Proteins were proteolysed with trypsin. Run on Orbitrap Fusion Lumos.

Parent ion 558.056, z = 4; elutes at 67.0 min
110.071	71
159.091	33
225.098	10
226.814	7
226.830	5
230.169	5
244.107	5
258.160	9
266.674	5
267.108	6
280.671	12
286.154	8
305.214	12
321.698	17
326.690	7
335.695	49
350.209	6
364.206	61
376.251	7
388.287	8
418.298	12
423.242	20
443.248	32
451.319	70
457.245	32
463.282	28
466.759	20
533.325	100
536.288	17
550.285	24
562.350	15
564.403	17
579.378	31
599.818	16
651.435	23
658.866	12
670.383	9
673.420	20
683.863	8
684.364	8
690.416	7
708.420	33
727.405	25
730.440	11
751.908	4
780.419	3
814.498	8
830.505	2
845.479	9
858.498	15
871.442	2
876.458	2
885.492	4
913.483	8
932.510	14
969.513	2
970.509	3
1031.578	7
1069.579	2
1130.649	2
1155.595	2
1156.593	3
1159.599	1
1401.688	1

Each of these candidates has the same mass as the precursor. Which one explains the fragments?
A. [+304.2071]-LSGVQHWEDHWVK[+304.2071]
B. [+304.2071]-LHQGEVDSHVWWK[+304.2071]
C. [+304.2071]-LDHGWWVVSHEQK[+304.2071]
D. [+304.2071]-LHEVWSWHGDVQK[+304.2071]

Option C.

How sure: 99%
Assigned peaks: 533.325 (b2), 110.071 (imm H), 451.319 (y1), 364.206 (b4²⁺), 335.695 (b3²⁺), 159.091 (imm W), 708.420 (y3), 457.245 (b5²⁺), 579.378 (y2), 727.405 (b4), 550.285 (b6²⁺), 466.759 (y5²⁺), 423.242 (y4²⁺), 599.818 (b7²⁺), 562.350 (y2-NH3), 932.510 (y5), 658.866 (y8²⁺), 418.298 (b1), 305.214 (cleaved tag), 225.098 (internal SH), 845.479 (y4), 670.383 (b3), 258.160 (internal WV-CO), 684.364 (b9-H2O²⁺+i), 683.863 (b9-H2O²⁺), 286.154 (internal WV), 913.483 (b5), 326.690 (b3-H2O²⁺), 690.416 (y3-H2O), 1031.578 (y6), 267.108 (internal HE), 244.107 (internal GW), 751.908 (y9²⁺), 885.492 (a5), 780.419 (y10²⁺), 1130.649 (y7)
Probable second peptide in the scan: [+304.2071]-ASPLGQYSLK[+304.2071] [z=3] - 463.282 (b2), 564.403 (y2), 651.435 (y3), 673.420 (b4), 730.440 (b5), 814.498 (y4), 858.498 (b6)